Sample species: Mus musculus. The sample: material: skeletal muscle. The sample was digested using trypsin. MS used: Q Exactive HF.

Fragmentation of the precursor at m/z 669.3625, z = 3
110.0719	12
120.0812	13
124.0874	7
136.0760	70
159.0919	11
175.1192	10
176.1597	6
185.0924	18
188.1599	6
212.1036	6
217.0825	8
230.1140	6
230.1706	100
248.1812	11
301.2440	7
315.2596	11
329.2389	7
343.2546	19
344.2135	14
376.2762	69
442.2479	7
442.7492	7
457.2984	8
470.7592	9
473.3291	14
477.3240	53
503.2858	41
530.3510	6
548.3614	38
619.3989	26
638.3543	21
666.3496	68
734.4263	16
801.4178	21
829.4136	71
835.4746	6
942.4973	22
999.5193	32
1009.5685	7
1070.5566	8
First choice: (tmt)-LC(cam)YYLGATTDAATK(tmt) 0.99
Molecular formula: C84[13C]8H146N18[15N]2O27S
Theoretical neutral mass: 2005.0596 Da
Intensity explained: 81%
Bonds covered: 13 of 13
Precursor neutral mass: 2005.066 Da
Order not shown by the fragments: none
Peaks accounted for: 136.0760 Y immonium, 212.1036 int. GAT-H2O, 217.0825 int. TD, 230.1140 int. GAT, 230.1706 tag ion, 315.2596 a1, 343.2546 b1, 376.2762 y1, 477.3240 y2, 503.2858 b2, 530.3510 y3-H2O, 548.3614 y3, 619.3989 y4, 638.3543 a3, 666.3496 b3, 734.4263 y5, 801.4178 a4, 829.4136 b4, 835.4746 y6, 942.4973 b5, 999.5193 b6, 1070.5566 b7